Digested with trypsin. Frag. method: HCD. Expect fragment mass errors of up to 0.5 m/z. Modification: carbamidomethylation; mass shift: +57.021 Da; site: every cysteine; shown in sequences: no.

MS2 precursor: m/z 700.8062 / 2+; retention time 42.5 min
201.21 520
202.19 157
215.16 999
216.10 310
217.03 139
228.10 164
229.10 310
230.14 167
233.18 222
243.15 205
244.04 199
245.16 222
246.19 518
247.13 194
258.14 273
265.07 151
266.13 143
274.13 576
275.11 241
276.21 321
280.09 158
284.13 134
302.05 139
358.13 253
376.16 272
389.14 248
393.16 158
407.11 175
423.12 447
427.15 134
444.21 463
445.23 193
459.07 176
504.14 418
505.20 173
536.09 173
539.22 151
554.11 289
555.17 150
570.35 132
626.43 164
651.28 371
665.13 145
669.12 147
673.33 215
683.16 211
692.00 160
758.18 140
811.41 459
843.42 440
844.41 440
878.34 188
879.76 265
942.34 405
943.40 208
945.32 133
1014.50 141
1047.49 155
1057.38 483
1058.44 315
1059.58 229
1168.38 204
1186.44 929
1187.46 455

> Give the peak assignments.
276.21: y2, 389.14: y3, 504.14: y4, 651.28: y5, 811.41: y6, 942.34: y7, 1057.38: y8, 1186.44: y9, 215.16: b2, 459.07: b4, 258.14: y2-H2O, 1168.38: y9-H2O, 692.00: prec-H2O++, 505.20: y4 13C, 943.40: y7 13C, 1058.44: y8 13C, 1187.46: y9 13C

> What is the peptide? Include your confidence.
1) TLEDMCFDIEK: near certain

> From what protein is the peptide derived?
Transcriptional repressor NrdR (nrdR, Q45549), residues 83 to 93.